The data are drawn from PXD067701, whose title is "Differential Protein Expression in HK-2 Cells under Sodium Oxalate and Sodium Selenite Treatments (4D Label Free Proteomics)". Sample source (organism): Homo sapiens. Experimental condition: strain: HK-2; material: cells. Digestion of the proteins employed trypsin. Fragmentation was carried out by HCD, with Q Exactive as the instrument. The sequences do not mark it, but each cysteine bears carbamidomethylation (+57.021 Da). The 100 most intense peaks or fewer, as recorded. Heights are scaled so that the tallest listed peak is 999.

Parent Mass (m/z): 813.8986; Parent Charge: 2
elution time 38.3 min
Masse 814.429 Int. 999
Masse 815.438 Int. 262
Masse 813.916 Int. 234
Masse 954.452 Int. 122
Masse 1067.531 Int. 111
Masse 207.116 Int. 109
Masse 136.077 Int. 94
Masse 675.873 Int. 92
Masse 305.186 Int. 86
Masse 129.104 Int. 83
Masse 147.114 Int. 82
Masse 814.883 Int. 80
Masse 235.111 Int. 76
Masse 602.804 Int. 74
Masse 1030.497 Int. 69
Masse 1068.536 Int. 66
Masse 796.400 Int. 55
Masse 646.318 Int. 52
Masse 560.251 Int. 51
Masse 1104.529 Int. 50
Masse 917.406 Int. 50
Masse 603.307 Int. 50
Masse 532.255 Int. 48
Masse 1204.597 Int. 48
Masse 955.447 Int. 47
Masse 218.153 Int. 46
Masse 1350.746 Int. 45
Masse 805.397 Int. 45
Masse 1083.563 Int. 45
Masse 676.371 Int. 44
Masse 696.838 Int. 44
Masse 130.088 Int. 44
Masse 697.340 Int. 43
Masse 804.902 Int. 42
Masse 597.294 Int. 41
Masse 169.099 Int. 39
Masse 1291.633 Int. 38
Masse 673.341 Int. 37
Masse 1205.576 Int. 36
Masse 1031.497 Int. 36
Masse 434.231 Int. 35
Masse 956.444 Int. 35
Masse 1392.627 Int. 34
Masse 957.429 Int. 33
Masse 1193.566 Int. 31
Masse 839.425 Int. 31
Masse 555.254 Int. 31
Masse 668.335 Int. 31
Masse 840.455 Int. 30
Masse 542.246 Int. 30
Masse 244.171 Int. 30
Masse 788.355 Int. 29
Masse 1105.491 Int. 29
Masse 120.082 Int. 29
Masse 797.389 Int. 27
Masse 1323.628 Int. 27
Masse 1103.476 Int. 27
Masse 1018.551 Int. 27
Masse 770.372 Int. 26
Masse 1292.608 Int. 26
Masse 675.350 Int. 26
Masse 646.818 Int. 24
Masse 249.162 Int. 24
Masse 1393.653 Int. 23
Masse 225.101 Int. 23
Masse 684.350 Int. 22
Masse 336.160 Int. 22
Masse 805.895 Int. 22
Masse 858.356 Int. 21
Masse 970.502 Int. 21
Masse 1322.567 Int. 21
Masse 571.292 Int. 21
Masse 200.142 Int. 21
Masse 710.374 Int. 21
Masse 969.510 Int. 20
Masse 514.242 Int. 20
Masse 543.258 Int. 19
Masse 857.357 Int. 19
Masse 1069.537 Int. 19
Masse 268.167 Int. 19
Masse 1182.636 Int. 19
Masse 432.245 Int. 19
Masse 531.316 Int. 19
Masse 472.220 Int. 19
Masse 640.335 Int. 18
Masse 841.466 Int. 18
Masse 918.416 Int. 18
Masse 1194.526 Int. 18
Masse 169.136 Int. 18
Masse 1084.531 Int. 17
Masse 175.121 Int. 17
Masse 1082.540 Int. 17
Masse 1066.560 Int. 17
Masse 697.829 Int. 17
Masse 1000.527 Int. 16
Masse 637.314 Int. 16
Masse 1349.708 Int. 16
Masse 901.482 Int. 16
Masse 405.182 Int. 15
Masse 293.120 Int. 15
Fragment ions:
- y1 +K, 147.114
- y2 +A, 218.153
- y3 +S, 305.186
- y4 +E, 434.231
- y5 +Y, 597.294
- y6 +L, 710.374
- y7 +E, 839.425
- y8 +D, 954.452
- y9 +I, 1067.531
- y10 +H, 1204.597
- y10++, 602.804
- y11 +S, 1291.633
- y11++, 646.318
- y12++ +T, 696.838
- y13++ +F, 770.372
- b2 +SF, 235.111
- b3 +T, 336.160
- b5 +SH, 560.251
- b6 +I, 673.341
- b7 +D, 788.355
- b8 +E, 917.406
- b9 +L, 1030.497
- b10 +Y, 1193.566
- y1-H2O, 129.104
- y1-NH3, 130.088
- y2-H2O, 200.142
- y11-H2O++, 637.314
- b4-H2O, 405.182
- b5-H2O, 542.246
- a2, 207.116
- a5, 532.255
- int(SH), 225.101
- immonium F, 120.082
- immonium Y, 136.077
- y10++ isotope, 603.307
- y11++ isotope, 646.818
- y12++ isotope, 697.340
- b8 isotope, 918.416
- b9 isotope, 1031.497
- y9 isotope, 1068.536
- y9 2nd isotope, 1069.537
Rank 1: SFTSHIDELYESAK, probability 99%
Chemical formula: C72H107N17O26; Calculated mass: 1625.7573 Da; Cleavages seen: 13 of 13; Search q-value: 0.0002; Organism: Homo sapiens; Neutral mass: 1625.783 Da; Stretches of unproven order: none